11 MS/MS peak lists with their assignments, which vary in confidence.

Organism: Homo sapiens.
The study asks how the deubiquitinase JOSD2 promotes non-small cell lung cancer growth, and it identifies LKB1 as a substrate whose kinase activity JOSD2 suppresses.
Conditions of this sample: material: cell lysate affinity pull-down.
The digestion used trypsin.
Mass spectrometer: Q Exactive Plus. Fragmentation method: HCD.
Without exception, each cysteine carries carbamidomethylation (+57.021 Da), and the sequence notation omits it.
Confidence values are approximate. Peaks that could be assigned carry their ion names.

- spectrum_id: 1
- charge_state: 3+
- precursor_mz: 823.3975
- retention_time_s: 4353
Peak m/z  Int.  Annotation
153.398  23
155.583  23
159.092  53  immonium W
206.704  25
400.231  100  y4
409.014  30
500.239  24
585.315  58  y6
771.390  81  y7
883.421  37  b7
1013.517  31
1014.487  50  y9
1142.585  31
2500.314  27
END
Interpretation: GRPEWAWLGLCQGWWGQPGAR (probable)
Mass error: -2.0 ppm | Share of listed intensity explained: 64% | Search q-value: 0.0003

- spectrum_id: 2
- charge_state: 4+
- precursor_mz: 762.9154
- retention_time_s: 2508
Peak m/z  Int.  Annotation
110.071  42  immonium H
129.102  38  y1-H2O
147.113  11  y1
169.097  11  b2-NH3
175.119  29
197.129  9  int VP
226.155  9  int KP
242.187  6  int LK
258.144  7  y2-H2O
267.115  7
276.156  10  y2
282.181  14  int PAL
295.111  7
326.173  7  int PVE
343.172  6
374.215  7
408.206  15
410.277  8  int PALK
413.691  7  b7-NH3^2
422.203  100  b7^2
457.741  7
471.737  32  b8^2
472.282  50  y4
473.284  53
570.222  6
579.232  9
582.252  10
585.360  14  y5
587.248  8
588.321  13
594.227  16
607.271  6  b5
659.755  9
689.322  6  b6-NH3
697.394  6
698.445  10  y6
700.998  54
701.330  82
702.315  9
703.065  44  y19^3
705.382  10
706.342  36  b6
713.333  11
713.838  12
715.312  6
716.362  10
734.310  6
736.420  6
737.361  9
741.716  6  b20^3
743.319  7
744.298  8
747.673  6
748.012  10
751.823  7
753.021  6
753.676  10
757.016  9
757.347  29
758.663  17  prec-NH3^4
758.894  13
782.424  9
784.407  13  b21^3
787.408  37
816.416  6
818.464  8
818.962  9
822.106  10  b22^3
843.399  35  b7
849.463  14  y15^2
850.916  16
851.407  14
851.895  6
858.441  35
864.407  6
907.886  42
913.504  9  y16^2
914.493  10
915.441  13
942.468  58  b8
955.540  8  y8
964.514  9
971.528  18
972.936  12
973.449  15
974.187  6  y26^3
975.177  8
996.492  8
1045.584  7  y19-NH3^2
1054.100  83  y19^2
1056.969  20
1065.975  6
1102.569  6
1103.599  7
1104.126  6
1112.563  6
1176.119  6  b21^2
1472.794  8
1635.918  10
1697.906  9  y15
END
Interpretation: KGYEEVHVPALKPKPFGSEEQLLPVEK (confident)
Mass error: -0.2 ppm | Share of listed intensity explained: 46% | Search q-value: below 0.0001

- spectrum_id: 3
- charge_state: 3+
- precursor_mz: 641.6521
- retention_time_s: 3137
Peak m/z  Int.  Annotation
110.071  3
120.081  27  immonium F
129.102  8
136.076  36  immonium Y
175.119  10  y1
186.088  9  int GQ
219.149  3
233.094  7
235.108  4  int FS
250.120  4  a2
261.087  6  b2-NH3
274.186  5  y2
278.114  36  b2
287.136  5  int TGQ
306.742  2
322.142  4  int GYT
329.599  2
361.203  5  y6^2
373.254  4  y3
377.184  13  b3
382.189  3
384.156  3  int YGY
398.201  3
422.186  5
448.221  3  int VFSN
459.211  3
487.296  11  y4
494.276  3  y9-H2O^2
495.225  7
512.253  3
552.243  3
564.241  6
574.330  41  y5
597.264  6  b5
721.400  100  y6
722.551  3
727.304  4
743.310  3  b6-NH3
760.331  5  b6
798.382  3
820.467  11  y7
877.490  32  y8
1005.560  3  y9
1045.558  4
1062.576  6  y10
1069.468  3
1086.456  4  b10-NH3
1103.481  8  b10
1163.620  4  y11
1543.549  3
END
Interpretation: YNVYGYTGQGVFSNVVR (confident)
Mass error: +1.1 ppm | Share of listed intensity explained: 84% | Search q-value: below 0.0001

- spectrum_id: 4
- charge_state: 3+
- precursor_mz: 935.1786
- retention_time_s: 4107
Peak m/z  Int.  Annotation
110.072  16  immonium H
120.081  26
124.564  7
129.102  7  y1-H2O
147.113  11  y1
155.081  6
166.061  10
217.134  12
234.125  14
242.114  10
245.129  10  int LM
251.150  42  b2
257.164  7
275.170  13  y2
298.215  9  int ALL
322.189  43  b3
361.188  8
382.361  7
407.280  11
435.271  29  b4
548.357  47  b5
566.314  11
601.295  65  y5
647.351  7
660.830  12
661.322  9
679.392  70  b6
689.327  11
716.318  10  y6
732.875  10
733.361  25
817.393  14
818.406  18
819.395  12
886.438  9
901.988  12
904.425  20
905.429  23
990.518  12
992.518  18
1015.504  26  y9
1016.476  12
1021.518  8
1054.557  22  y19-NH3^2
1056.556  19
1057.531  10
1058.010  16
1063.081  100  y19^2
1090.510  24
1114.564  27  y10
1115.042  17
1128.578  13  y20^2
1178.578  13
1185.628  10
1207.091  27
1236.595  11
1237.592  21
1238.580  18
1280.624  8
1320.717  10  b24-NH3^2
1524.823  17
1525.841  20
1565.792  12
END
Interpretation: LHALLMPPEPIIINHVISVDPNDQK (probable)
Mass error: +1.3 ppm | Share of listed intensity explained: 49% | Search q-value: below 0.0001

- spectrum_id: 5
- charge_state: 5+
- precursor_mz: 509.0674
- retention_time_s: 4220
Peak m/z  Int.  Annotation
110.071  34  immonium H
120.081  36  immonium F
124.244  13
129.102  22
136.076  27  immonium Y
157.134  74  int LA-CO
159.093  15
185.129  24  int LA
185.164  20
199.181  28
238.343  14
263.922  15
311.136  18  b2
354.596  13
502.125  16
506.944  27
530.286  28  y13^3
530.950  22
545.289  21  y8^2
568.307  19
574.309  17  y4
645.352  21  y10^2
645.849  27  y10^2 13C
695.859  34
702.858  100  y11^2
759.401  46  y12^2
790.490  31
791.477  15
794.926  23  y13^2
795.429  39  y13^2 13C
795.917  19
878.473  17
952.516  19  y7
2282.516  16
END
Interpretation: FYIGEMVLAIDSIHQLHYVHR (probable)
Mass error: +0.3 ppm | Share of listed intensity explained: 61% | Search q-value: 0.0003

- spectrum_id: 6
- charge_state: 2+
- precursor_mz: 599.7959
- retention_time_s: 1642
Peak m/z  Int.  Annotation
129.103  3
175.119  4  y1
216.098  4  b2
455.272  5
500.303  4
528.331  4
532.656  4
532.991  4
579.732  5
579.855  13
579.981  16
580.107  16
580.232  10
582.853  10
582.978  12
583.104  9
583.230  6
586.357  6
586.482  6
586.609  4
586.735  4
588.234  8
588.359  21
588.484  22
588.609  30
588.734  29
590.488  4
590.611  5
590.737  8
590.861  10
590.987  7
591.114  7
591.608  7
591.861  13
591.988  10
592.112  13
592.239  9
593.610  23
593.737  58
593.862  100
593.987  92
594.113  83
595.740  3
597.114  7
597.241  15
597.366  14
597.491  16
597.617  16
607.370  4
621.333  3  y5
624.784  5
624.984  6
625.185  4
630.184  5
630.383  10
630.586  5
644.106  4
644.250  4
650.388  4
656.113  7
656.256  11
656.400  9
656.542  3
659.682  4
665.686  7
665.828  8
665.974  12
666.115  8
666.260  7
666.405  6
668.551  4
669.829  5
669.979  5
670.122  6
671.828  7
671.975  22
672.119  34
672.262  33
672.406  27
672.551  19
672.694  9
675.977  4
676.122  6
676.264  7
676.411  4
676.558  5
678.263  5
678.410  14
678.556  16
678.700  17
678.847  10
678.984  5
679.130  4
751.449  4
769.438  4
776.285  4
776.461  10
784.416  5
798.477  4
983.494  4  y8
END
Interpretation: TNAQYLFADR (probable)
Mass error: -0.5 ppm | Share of listed intensity explained: 1% | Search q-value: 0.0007

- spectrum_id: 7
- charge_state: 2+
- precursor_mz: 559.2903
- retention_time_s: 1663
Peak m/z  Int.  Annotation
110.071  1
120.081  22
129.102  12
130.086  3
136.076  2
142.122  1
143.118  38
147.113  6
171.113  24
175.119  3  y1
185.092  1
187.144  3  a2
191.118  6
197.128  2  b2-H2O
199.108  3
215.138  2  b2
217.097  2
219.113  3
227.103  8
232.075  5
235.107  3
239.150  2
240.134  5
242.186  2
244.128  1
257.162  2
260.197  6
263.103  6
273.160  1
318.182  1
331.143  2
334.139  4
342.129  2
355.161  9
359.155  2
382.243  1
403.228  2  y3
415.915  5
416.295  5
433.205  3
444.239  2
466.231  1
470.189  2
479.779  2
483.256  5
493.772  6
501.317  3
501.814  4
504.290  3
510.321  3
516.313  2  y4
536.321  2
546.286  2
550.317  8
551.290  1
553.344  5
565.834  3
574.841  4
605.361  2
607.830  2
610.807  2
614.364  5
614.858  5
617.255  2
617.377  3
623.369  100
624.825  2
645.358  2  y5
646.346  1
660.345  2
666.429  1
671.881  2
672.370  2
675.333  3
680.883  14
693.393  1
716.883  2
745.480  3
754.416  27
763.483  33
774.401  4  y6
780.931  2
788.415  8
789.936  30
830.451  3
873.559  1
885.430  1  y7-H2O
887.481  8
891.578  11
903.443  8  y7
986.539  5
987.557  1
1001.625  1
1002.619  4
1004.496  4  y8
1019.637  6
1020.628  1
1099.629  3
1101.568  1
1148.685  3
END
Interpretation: LTEEELLDR (probable)
Mass error: -0.2 ppm | Share of listed intensity explained: 5% | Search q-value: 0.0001

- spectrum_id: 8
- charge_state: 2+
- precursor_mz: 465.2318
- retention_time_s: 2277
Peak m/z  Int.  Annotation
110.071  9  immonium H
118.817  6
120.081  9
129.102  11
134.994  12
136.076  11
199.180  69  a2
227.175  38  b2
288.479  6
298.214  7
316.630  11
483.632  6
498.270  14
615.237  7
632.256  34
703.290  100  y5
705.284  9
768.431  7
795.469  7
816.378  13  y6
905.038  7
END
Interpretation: LLM[Oxidation]DHER (possible)

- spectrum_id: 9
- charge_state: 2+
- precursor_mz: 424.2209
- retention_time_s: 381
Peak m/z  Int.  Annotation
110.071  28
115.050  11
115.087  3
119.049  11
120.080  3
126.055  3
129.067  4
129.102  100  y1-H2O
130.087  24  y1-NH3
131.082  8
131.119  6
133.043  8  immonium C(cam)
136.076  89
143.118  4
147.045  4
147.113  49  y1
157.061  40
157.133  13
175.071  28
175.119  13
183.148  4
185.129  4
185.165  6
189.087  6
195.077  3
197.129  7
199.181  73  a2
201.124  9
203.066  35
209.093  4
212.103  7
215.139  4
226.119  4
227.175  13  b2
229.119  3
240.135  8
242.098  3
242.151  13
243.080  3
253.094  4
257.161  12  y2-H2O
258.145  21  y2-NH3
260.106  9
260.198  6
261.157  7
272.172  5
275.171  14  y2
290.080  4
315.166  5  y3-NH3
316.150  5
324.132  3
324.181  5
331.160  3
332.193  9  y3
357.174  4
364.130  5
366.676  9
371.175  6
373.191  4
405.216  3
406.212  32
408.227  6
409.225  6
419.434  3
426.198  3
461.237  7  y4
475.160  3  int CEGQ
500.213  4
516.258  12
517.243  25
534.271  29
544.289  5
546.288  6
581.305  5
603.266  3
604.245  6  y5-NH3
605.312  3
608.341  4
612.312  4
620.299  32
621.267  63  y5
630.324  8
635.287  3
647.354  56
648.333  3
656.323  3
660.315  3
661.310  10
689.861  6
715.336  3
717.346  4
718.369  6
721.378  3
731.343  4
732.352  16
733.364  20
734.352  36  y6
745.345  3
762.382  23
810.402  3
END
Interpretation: LLCEGQK (confident)
Mass error: +0.4 ppm | Share of listed intensity explained: 35% | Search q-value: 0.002

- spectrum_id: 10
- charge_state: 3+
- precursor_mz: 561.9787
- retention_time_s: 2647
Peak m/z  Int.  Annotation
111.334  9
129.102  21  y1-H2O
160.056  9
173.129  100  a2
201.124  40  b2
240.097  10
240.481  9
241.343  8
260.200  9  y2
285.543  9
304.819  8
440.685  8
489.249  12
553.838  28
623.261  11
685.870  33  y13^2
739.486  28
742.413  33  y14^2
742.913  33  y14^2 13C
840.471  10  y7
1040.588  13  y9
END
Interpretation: SILSGSVLSHSNLEIK (probable)
Mass error: -3.6 ppm | Share of listed intensity explained: 66% | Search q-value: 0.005

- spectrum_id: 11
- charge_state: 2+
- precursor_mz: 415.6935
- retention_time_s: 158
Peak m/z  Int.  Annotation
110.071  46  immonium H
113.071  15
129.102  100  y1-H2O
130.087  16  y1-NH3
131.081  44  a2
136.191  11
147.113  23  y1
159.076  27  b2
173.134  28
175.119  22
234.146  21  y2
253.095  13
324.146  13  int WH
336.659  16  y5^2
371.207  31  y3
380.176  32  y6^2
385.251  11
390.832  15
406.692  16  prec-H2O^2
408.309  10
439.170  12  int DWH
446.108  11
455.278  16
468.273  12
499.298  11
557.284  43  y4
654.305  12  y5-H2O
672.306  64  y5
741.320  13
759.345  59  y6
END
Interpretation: ASDWHSK (confident)
Mass error: +0.7 ppm | Share of listed intensity explained: 75% | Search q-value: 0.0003